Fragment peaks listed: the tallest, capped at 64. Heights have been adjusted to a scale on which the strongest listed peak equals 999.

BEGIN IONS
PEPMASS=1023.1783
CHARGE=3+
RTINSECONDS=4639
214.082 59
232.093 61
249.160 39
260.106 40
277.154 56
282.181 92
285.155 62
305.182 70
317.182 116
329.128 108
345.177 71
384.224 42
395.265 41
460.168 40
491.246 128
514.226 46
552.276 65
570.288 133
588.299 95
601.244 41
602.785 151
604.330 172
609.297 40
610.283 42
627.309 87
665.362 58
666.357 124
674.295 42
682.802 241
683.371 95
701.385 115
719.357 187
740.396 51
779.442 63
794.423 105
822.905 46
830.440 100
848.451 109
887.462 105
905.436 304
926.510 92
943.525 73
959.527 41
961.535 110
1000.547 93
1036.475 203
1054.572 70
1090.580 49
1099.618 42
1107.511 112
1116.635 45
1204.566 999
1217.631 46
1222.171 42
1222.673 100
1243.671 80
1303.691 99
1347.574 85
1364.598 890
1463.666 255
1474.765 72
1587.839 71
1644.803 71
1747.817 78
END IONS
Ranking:
1. YLLPDVETMFLTPSDQYQFISGTFVR, high
Mods: none; Formula: C143H211N31O42S; Calculated monoisotopic mass: 3066.5049 Da; Mass error: +2.7 ppm; From protein: Phosphopantetheine adenylyltransferase (coaD, Q0KEQ3); Stretches of unproven order: Y1-L2, L3-V6, E7-T12, P13-Q16, S21-R26
Annotation:
a2	249.16
b2	277.15
y6	666.36
b6-H2O	683.37
b6	701.39
y7	779.44
y14++	822.91
y8	926.51
y9	1054.57
y10	1217.63
y14	1644.80
Another precursor seems to contribute: SSGIGSVLFIENVGNLVC(+57.02)PAM(+15.99)WDLGESAK, 3+, precursor 1022.84. Ions: b3 232.09, y3 305.18, b4 345.18, y5 491.25, b7 588.30, y6 604.33, y7 719.36, b9 848.45, y8 905.44, b10 961.54, b11 1090.58, b13 1303.69, b16 1587.84

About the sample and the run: Sample organism: Cupriavidus necator H16. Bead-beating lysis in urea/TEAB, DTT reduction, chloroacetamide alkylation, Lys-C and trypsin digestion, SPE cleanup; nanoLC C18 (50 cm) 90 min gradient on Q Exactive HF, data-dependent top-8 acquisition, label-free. Sample conditions: strain: H16 (DSM 428); genome: GCA_000009285.2; material: whole cells; setting: chemostat steady state; medium: minimal medium, ammonium limitation (fructose carbon source); dilution rate: 0.20 per hour. Digestion was done with trypsin. The measurements used Q Exactive HF as the mass spectrometer and HCD for fragmentation.